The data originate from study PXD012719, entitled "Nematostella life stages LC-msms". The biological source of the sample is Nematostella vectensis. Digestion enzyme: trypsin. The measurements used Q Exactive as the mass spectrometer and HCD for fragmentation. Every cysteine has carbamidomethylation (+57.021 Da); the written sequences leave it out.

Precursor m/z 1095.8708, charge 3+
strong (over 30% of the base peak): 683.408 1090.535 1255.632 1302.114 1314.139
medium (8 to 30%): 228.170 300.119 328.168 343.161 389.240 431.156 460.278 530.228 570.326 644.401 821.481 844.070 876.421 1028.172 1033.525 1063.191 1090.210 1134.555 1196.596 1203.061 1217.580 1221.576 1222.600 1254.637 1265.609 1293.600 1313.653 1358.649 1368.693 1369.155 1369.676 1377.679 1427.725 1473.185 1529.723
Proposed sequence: VKLNDIPTPCRDQWGNGLMAMEDALALEK
Match confidence: 90%
Close rivals: none
Molecular formula: C141H229N39O45S3
Share of listed intensity explained: 49%
Backbone bonds with an ion: 10 of 28
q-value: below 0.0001
Source protein: Ferritin (NEMVEDRAFT_v1g123261, A7SM22)
Organism: Nematostella vectensis
Neutral mass: 3284.591 Da
Residues whose order the peaks leave open: V1-K2, N4-D5, P7-T8, P9-L18, A20-D23, A24-L25, L27-K29
Annotated peaks:
  1302.114 y23++
  1090.535 y10
  683.408 b6
  570.326 b5
  1358.649 y24++
  644.401 y6
  1203.061 y21++
  1529.723 y27++
  1221.576 y11
  1090.210 prec-NH3+++
  460.278 y4
  1293.600 y23-NH3++
  228.170 b2
  343.161 int LND
  1473.185 y26++
  389.240 y3